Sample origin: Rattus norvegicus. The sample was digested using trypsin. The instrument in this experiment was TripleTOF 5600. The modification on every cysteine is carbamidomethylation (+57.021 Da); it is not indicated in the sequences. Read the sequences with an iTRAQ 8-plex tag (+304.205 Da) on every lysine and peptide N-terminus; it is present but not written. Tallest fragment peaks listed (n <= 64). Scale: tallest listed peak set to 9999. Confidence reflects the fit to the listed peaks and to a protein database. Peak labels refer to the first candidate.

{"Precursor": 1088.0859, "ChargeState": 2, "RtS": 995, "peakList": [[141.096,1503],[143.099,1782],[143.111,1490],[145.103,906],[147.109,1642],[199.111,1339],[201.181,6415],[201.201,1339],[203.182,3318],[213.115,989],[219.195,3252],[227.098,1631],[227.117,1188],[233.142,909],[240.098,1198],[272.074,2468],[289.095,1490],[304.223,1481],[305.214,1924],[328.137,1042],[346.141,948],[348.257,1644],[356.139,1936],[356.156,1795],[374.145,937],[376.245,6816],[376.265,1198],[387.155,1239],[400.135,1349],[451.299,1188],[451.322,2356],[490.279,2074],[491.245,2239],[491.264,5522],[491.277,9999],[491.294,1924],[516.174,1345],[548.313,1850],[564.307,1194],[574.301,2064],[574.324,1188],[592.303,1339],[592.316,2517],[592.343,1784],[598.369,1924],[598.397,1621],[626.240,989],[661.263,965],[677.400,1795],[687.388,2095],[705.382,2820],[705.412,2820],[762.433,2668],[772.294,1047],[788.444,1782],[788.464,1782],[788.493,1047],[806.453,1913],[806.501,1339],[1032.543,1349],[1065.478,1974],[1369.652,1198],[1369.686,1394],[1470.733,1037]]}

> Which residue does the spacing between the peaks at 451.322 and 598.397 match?
Measured gap 147.075 versus residue mass 147.068: a match to phenylalanine (F).

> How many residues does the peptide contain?
A total of 13 residues.

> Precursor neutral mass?
2174.157 Da, the result of (m/z minus 1.00728) times 2.

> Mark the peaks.
b2 491.28
b1 376.25
b4 705.41
b3 592.32
y1 451.32
b4-H2O 687.39
tag ion 305.21
b5 806.45
b5-H2O 788.44
a1 348.26
y2 598.40
y8 1369.69
b7 1032.54
internal PEEC 516.17
b3-H2O 574.32
internal PEECQQ 772.29
y9 1470.73

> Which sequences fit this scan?
ADTLTPEECQQFK
Est. probability: 99%
Other contenders: nothing close

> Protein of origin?
Septin-7 (Septin7, Q9WVC0), residues 195 to 207; number of other genes with the same peptide: 5.